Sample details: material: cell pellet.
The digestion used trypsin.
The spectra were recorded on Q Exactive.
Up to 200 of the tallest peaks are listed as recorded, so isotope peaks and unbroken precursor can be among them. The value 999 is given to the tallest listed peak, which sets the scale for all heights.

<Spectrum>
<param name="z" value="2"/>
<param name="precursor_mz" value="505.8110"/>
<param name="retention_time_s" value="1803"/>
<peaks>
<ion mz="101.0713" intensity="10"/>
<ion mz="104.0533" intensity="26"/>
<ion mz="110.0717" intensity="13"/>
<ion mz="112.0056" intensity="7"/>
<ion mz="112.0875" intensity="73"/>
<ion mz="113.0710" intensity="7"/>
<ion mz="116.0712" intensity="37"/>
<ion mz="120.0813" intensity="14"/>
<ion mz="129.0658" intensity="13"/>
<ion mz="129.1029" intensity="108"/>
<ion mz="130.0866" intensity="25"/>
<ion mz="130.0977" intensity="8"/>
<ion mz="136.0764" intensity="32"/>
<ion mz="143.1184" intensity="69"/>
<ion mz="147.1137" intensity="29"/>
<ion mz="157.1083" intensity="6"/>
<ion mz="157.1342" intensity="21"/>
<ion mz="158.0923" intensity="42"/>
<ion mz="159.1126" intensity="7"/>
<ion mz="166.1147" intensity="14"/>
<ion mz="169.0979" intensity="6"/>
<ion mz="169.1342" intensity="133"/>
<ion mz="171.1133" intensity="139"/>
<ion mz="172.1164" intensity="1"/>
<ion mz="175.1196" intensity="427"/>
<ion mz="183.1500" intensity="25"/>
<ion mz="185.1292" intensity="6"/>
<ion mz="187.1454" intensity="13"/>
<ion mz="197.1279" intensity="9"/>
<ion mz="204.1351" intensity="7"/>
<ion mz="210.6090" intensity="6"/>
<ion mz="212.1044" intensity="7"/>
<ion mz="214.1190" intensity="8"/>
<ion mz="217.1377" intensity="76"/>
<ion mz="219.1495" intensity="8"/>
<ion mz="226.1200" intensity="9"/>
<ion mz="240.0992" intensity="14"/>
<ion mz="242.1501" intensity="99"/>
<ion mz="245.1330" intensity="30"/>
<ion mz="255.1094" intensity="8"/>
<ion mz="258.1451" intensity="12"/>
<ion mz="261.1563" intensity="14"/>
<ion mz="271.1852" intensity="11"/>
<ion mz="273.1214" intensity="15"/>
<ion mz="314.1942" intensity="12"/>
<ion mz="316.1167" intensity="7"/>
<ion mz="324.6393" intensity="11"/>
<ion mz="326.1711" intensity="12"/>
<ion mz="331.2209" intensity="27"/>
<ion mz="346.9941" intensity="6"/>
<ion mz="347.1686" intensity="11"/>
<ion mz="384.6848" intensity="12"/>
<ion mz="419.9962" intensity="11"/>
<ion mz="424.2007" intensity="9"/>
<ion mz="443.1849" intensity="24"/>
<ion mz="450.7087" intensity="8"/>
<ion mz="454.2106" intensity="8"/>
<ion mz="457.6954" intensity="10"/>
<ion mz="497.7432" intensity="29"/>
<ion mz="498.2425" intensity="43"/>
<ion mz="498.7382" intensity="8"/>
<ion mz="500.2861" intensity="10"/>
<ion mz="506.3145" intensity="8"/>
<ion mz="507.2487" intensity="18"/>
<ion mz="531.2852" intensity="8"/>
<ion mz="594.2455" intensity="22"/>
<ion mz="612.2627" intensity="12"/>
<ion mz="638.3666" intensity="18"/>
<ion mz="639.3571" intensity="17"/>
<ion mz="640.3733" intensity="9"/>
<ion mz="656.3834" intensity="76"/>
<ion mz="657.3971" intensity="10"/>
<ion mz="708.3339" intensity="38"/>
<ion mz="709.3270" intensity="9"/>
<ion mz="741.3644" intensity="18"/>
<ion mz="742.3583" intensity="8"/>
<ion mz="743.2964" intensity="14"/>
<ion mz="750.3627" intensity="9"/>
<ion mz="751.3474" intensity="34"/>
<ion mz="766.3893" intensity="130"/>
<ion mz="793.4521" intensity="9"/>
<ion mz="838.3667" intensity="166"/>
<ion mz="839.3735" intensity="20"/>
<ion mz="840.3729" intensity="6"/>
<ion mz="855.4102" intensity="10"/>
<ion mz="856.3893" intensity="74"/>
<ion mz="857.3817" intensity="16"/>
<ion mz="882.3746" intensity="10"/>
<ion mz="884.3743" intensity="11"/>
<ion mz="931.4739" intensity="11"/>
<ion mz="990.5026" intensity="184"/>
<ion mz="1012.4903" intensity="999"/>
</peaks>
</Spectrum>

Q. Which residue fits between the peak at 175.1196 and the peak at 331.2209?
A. The spacing of 156.1013 matches arginine (R), whose residue mass is 156.1011.

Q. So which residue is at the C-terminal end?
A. It is arginine (R).

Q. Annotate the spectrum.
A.
175.12 y1 +R
331.22 y2 +R
656.38 y5 +PID
171.11 b2 +AV
242.15 b3 +A
157.11 y1-H2O
158.09 y1-NH3
314.19 y2-NH3
639.36 y5-NH3
143.12 a2
326.17 internal-PID
112.09 R-NH3 immonium
172.12 b2 13C

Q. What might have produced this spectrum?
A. AVAIPIDRR
Estimated confidence: almost certain, 98%

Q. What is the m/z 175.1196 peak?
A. m/z 175.1196 = y1; the last residue (R), charge 1+.

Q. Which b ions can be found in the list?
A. b2 and b3.

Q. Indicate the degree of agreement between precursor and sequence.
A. Computed m/z 505.8089, giving +4.1 ppm error.

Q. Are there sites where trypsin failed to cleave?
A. The number of missed sites is 1: after R8.